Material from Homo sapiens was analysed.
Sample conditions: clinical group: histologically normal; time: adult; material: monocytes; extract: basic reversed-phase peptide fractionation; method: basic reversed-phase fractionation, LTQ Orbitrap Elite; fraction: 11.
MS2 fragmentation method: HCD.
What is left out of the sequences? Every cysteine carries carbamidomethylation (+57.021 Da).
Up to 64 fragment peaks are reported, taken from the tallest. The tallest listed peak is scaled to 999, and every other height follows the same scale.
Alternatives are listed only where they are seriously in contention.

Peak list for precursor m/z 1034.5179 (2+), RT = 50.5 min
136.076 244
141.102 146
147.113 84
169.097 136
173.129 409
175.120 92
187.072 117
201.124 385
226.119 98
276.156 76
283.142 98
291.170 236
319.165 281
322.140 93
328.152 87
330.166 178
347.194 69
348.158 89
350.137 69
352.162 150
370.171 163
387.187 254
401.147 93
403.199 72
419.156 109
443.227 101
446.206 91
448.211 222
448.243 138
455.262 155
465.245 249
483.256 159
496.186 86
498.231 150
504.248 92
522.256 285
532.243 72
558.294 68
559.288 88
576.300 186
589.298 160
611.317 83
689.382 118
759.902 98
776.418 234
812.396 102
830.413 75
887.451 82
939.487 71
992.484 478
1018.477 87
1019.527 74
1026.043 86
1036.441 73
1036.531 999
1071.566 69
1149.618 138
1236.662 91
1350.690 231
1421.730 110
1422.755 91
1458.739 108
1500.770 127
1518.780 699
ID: SLEGYPAGGSLPYSIQTAEK (0.99)
Formula: C92H142N22O32; Theoretical neutral mass: 2067.0161 Da; Cleavages seen: 17 of 19; Stretches of unproven order: S1-L2
Fragment annotation: 1036.531 -> y9+ | 1518.780 -> y15+ | 173.129 -> a2+ | 201.124 -> b2+ | 387.187 -> b4+ | 136.076 -> Y immonium | 776.418 -> y7+ | 1350.690 -> y13+ | 576.300 -> y5+ | 330.166 -> b3+ | 370.171 -> int. PAGGS | 589.298 -> int. PYSIQ | 483.256 -> int. PAGGSL | 141.102 -> int. PA-CO | 1149.618 -> y10+ | 448.243 -> y4+ | 169.097 -> int. PA | 1500.770 -> y15-H2O+ | 689.382 -> y6+ | 187.072 -> int. EG | 1421.730 -> y14+ | 226.119 -> int. PAG | 283.142 -> int. PAGG | 759.902 -> y15++ | 1236.662 -> y11+ | 348.158 -> int. PYS | 147.113 -> y1+ | 276.156 -> y2+ | 532.243 -> b5-H2O+ | 939.487 -> y8+ | 350.137 -> int. EGY | 347.194 -> y3+ | 558.294 -> y5-H2O+